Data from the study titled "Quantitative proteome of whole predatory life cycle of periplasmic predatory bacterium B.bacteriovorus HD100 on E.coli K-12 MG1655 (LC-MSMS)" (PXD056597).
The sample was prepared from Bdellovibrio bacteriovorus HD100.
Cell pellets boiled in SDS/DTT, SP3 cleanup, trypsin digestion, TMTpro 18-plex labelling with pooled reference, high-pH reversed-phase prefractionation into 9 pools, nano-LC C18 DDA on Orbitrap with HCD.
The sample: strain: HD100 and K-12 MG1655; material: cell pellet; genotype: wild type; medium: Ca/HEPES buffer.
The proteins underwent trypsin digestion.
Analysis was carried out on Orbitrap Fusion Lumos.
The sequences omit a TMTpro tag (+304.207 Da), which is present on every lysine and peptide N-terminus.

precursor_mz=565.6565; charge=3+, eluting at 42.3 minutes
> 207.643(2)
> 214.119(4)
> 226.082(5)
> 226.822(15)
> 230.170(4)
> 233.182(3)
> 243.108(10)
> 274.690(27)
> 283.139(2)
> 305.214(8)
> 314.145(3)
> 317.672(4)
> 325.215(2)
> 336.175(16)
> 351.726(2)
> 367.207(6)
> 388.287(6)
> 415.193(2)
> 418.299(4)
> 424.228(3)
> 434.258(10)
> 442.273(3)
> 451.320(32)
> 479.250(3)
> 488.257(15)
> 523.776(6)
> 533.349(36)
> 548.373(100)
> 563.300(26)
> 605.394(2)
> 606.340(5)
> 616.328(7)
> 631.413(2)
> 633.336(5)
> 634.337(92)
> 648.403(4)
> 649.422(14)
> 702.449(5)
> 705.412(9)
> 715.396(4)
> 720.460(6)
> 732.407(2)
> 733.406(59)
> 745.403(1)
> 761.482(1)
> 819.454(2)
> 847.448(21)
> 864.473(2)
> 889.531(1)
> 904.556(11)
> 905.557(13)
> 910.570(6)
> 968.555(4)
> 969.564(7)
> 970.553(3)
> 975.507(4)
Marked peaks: y1 +K (451.320), y2 +P (548.373), y2(2+) (274.690), y3 +T (649.422), y3(2+) (325.215), y4 +A (720.460), b1 +E (434.258), b2 +E (563.300), b3 +A (634.337), b4 +V (733.406), b5 +N (847.448), b6 +Q (975.507), y3-H2O (631.413), y4-H2O (702.449), y4-H2O(2+) (351.726), b3-H2O (616.328), b4-H2O (715.396), a3 (606.340), a4 (705.412), a5 (819.454), VN internal (214.119), NQ internal (243.108), NQA internal (314.145), NQAT internal (415.193), intact tag (305.214)
Top hit: EEAVNQATPK (confidence 99%)
PTMs: only the fixed ones; Calculated mass: 1693.9496 Da; Share of listed intensity explained: 70%; Cleavages seen: 9 of 9; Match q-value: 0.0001; From protein: Hemolysin (Bd0200, Q6MR94); Taxon: Bdellovibrio bacteriovorus; Neutral mass: 1693.948 Da